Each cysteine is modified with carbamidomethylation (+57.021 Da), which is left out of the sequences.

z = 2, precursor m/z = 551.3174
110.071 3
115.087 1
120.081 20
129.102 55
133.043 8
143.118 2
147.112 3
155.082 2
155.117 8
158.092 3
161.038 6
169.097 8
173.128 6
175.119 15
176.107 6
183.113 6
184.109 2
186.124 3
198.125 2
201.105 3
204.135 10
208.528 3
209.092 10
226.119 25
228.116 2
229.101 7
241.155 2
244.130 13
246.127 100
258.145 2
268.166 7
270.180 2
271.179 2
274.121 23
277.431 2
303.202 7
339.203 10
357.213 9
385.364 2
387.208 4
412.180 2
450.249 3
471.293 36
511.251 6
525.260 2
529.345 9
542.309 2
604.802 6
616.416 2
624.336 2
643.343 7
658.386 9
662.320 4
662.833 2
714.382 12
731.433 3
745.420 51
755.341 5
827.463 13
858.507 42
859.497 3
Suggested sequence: unassigned
Measured neutral mass: 1100.620 Da

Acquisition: This sample is of Homo sapiens origin. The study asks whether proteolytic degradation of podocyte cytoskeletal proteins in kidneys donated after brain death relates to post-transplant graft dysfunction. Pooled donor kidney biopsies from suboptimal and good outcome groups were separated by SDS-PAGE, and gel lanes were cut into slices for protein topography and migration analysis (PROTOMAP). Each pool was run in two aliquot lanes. Experimental condition: run type: fraction series; material: kidney cortex biopsy, pooled; fraction: gel slice 20. Protein cleavage by trypsin. The instrument used was Q Exactive HF.